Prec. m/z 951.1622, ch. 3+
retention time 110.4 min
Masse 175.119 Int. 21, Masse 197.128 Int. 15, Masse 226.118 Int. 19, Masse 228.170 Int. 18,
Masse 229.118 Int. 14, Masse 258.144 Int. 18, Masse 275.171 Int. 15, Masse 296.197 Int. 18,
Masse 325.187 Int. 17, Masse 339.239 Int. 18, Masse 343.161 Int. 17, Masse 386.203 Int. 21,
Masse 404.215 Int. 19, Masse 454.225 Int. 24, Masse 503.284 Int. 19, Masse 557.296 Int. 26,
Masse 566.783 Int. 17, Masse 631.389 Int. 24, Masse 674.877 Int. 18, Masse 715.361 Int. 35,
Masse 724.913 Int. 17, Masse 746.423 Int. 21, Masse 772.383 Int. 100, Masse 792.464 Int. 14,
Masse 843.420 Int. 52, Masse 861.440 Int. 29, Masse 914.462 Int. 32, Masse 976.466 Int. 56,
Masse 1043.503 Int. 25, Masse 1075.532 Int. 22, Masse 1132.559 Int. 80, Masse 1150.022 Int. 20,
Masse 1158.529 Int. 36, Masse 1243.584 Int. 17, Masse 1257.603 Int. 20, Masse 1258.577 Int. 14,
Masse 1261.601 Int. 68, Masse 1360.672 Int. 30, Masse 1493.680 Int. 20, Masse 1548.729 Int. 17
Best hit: LTVGADPLKPQVEVFVDEAAGPDVEQK (prob. 90%)
Modifications: none
Error: -0.1 ppm
Intensity explained: 51%
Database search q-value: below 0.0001
Assignments:
197.128,b2-H2O
226.118,int(PQ)
229.118,int(VE)
258.144,y2-NH3
275.171,y2
296.197,b3-H2O
325.187,int(PQV)
339.239,int(PLK)
343.161,int(VGAD)
386.203,y3-H2O
404.215,y3
503.284,y4
557.296,b6
674.877,b13++
715.361,y6
772.383,y7
843.420,y8
914.462,y9
1043.503,y10
1158.529,y11
1257.603,y12
Probable co-eluting peptide: VKVNDGPFEGFDGMVEGVDDDSQKLR [z=3] - y1 175.119, b2 228.170, y5 631.389, y7 861.440, y8 976.466, y10 1132.559, y11 1261.601, y12 1360.672, b14 1493.680, y14 1548.729

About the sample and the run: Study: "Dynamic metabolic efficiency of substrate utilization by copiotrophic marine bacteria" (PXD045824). The study's record names Alteromonas macleodii and Ruegeria pomeroyi DSS-3. The sample: strain: DSS-3; material: cells; medium: acetate. Proteolysis: trypsin. Tandem mass spectra were obtained on Orbitrap Fusion.